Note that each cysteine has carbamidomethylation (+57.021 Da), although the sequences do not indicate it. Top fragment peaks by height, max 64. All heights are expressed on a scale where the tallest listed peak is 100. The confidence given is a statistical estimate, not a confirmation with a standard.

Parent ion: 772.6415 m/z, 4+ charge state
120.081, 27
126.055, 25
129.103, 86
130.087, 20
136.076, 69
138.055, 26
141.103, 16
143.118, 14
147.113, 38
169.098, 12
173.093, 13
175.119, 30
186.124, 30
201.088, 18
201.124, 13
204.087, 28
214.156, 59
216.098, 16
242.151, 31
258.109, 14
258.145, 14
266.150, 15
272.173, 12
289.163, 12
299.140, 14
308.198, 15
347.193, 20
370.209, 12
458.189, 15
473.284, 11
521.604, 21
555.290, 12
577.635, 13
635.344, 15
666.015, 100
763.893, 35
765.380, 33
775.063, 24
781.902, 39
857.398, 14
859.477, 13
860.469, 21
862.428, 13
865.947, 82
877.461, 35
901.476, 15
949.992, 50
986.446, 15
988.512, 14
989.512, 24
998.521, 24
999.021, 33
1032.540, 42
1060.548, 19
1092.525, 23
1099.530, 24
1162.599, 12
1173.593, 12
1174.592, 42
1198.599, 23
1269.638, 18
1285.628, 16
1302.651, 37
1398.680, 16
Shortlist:
#1 AEEQPPLPETPPAPAPPARPEELEPGSQR [good]
Calculated monoisotopic mass: 3086.5309 Da | Precursor mass error: +1.9 ppm | Matched intensity: 38% | Source protein: Protein kinase C (aPKC, Q4AED5) | Position in protein: 210-238 | Protein's organism: Bombyx mori | Observed mass: 3086.537 Da
Annotation: 175.119 -> y1; 781.902 -> y14²⁺; 521.604 -> y14³⁺; 865.947 -> y16²⁺; 577.635 -> y16³⁺; 949.992 -> y18²⁺; 998.521 -> y19²⁺; 666.015 -> y19³⁺; 775.063 -> y22³⁺; 877.461 -> y25³⁺; 201.088 -> b2; 458.189 -> b4; 765.380 -> b7; 862.428 -> b8; 1092.525 -> b10; 989.512 -> y19-H2O²⁺; 173.093 -> a2; 266.150 -> int(PPA); 308.198 -> int(PPL); 635.344 -> int(PPLPET); 999.021 -> y19²⁺ M+1
Likely interfering peptide: EVDRLEDELVAEK (2+), giving 147.113 -> y1; 347.193 -> y3; 857.398 -> b7; 986.446 -> b8; 1099.530 -> b9; 1198.599 -> b10; 1269.638 -> b11; 1398.680 -> b12

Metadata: The material is from Bombyx mori. Silkworm proteins, HILIC-enriched and trypsin-digested in solution (or gel bands in-gel digested), run on an Ultimate 3000 nano-HPLC with PepMap precolumn and a Q Exactive HF by LC-MS/MS. Conditions of this sample: extract: HILIC glycopeptide enrichment, trypsin in-solution digest. Enzymatic digestion was performed using trypsin. Spectra from Q Exactive HF, fragmentation method HCD.